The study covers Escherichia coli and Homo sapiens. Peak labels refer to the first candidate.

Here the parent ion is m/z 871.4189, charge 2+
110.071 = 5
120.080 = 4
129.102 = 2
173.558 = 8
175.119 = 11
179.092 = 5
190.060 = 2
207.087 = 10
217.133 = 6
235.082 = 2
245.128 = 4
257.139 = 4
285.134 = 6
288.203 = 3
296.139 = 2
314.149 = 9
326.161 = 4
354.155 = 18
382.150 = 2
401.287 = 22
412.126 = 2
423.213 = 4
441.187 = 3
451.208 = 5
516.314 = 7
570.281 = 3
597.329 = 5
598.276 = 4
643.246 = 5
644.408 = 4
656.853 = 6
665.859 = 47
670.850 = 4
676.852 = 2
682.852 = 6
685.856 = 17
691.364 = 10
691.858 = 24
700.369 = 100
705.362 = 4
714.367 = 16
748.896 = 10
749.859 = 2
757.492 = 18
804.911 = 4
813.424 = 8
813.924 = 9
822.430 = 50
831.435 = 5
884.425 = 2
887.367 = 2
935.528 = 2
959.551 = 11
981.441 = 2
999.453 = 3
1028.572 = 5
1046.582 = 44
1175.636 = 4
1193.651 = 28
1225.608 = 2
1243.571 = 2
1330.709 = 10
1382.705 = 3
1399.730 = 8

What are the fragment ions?
175.119 = y1; 288.203 = y2; 401.287 = y3; 516.314 = y4; 644.408 = y5; 757.492 = y6; 959.551 = y8; 1046.582 = y9; 1193.651 = y10; 597.329 = y10^2; 1330.709 = y11; 665.859 = y11^2; 245.128 = b2; 412.126 = b3; 1028.572 = y9-18; 1175.636 = y10-18; 656.853 = y11-18^2; 1399.730 = y12-98; 700.369 = y12-98^2; 748.896 = y13-98^2; 314.149 = b3-98; 451.208 = b4-98; 598.276 = b5-98; 887.367 = b8-98; 1243.571 = b11-98; 217.133 = a2; 822.430 = prec-98^2; 257.139 = int. HF-28; 285.134 = int. HF; 110.071 = imm(H); 120.080 = imm(F)

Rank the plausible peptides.
FPS[Phospho]HFSSDLKDLLR
Assignment confidence: confident, 99%

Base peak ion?
The peak at m/z 700.369 is y12-98^2: the last 12 residues (SHFSSDLKDLLR), charge 2+ after loss of phosphoric acid.